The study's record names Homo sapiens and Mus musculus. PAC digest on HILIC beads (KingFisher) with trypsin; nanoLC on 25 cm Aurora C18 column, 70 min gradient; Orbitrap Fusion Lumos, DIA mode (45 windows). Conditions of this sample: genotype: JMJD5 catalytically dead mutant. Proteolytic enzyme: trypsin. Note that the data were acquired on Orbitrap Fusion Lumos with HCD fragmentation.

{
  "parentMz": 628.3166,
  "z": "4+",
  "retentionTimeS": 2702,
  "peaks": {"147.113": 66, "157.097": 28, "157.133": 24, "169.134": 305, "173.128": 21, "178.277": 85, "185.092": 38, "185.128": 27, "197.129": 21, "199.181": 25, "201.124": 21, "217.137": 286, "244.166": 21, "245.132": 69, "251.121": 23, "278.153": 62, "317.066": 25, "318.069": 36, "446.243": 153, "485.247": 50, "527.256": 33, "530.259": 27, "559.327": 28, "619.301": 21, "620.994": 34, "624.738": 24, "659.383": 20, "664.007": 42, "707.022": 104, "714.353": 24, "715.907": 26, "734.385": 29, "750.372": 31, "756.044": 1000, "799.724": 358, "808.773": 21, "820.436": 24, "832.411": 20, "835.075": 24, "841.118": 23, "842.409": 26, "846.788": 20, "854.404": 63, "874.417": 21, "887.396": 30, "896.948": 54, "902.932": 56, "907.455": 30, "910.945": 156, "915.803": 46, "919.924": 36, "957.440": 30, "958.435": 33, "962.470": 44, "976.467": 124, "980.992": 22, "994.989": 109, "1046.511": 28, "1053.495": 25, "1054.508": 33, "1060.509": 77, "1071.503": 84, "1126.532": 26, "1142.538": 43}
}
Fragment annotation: 147.113 (y1+ +K), 278.153 (y2+ +M), 446.243 (y4+ +PA), 559.327 (y5+ +L), 820.436 (y8+ +GGF), 620.994 (y18+++), 664.007 (y19+++ +E), 707.022 (y20+++ +E), 756.044 (y21+++ +F), 799.724 (y22+++ +M), 245.132 (b2+ +LM), 874.417 (b16++), 902.932 (b17++ +G), 976.467 (b18++ +F), 217.137 (a2+), 157.097 (internal GV)
Peptide: LMFEELRNAC(+57.02)RGGGVGGFLPAMK (99%)
Modifications: carbamidomethylation on C10
Calculated monoisotopic mass: 2509.2392 Da
Precursor mass error: -0.8 ppm
Residues whose order the peaks leave open: L6-V15, P20-A21